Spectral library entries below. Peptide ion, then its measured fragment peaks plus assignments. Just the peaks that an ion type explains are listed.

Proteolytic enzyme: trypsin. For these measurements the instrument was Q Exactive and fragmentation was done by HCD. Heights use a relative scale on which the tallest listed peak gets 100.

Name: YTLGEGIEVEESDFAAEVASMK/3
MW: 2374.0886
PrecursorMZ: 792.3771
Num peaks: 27
171.113 11 int LG
201.123 16 int EV-28
229.118 18 int EV
237.123 12 a2
259.092 14 int EE
278.153 11 y2
300.155 12 int LGE
365.185 41 y3
399.224 18 int GIEV
436.223 32 y4
535.291 27 y5
664.333 41 y6
706.382 13 a7
716.356 16 b7-18
734.373 18 b7
735.371 100 y7
806.407 79 y8
845.406 15 b8-18
863.415 27 b8
944.473 13 b9-18
953.477 38 y9
962.482 22 b9
1068.502 24 y10
1091.525 16 b10
1155.529 28 y11
1284.569 14 y12
1422.628 25 b13
Est. probability: 90%

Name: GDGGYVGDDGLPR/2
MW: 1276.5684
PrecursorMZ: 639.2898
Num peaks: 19
136.076 35 imm. Y
173.056 5 b2
175.119 15 y1
230.077 6 b3
255.145 8 y2-17
269.088 9 b4-18
272.172 22 y2
278.114 13 int GGY
287.099 9 b4
422.165 18 a5
432.152 12 b5-18
442.277 17 y4
450.161 12 b5
531.216 5 b6-18
557.305 15 y5
672.332 12 y6
729.352 100 y7
828.420 57 y8
991.484 10 y9
Est. probability: 99%

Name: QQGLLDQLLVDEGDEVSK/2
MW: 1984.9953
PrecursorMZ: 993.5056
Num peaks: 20
234.145 25 y2
257.124 23 b2
297.120 32 b3-17
299.171 22 int QGL
410.203 56 b4-17
523.288 33 b5-17
634.303 22 y6
638.317 19 b6-17
763.350 35 y7
766.374 23 b7-17
878.367 78 y8
879.452 38 b8-17
977.441 64 y9
984.500 100 p-18^2+
1090.523 66 y10
1203.613 33 y11
1331.666 22 y12
1446.696 50 y13
1559.780 35 y14
1729.890 29 y16
Est. probability: 99%

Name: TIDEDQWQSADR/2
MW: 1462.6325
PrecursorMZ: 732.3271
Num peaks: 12
101.071 24 imm. Q
175.119 48 y1
187.144 100 a2
215.139 24 b2
360.104 13 int DED
448.214 22 y4
576.277 21 y5
762.356 28 y6
890.414 18 y7
1005.438 19 y8
1134.500 16 y9
1249.514 66 y10
Est. probability: 99%

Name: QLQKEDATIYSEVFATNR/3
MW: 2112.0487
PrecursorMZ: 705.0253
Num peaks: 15
175.119 25 y1
214.155 10 a2
390.210 20 y3
448.726 12 b8-18^2+
461.248 39 y4
505.270 12 b9-18^2+
608.315 100 y5
707.384 50 y6
836.427 29 y7
896.449 16 b8-18
914.457 20 b8
923.456 57 y8
1009.537 10 b9-18
1027.542 17 b9
1086.520 44 y9
Est. probability: 99%

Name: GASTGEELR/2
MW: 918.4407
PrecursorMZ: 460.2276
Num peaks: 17
74.061 16 imm. T
84.045 15 imm. E-18
86.097 100 imm. L/I
101.071 64 a2
129.066 63 b2
158.092 4 y1-17
175.119 31 y1
198.087 4 b3-18
216.098 9 b3
288.203 17 y2
299.134 7 b4-18
387.193 17 y7-18^2+
417.244 7 y3
546.288 4 y4
603.309 65 y5
704.354 21 y6
791.388 31 y7
Est. probability: 99%